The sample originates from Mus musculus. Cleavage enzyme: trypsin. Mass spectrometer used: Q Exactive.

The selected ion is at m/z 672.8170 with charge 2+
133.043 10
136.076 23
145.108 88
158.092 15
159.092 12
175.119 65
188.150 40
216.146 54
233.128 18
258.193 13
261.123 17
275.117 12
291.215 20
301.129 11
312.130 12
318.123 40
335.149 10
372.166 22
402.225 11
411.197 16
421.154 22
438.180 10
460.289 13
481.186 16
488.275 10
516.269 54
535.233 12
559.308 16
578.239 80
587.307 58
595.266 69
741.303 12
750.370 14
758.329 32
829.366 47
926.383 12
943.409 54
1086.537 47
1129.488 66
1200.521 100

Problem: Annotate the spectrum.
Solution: y1+ +R (175.119); y2+ +C(cam) (335.149); y4+ +PY (595.266); y5+ +Y (758.329); y6+ +A (829.366); y7+ +N (943.409); y8+ +W (1129.488); b1+ +(itraq4)-A (216.146); b2+ +W (402.225); b3+ +N (516.269); b4+ +A (587.307); b5+ +Y (750.370); y1-NH3+ (158.092); y2-NH3+ (318.123); y3-NH3+ (481.186); y4-NH3+ (578.239); y5-NH3+ (741.303); y7-NH3+ (926.383); a1+ (188.150); a3+ (488.275); a4+ (559.308); int(YP-CO) (233.128); int(YP) (261.123); int(WN) (301.129); int(WNA) (372.166); int(PYC(cam)) (421.154); int(WNAY) (535.233); Imm-C(cam) (133.043); Imm-Y (136.076); Imm-W (159.092); whole tag (145.108)

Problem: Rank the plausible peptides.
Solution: (itraq4)-AWNAYPYC(cam)R, confident

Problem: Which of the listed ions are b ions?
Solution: b1, b2, b3, b4 and b5.

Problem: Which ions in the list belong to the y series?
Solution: y1, y2, y4, y5, y6, y7 and y8.

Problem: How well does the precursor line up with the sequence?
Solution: The mass error is -0.6 ppm, as the calculated m/z is 672.8174.

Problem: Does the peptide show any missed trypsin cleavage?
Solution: There are none.